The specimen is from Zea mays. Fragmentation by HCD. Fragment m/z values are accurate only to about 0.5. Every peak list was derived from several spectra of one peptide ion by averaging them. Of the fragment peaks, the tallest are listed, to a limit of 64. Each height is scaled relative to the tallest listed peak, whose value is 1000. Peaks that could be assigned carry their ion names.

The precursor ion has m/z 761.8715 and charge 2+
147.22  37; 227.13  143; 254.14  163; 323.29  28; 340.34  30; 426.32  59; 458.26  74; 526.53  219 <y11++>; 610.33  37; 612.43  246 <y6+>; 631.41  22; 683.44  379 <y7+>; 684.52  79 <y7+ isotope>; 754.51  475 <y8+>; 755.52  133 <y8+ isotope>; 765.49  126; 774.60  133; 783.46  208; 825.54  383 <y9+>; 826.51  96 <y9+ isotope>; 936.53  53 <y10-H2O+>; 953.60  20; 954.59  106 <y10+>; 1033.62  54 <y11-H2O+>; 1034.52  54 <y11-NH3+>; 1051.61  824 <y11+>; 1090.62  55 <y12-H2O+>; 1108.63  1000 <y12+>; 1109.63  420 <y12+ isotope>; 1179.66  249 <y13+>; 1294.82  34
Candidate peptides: {"AASNAGPEAAATAAGHR": 0.99}
Modifications: none
Molecular formula: C61H99N23O23
Monoisotopic mass: 1521.7284 Da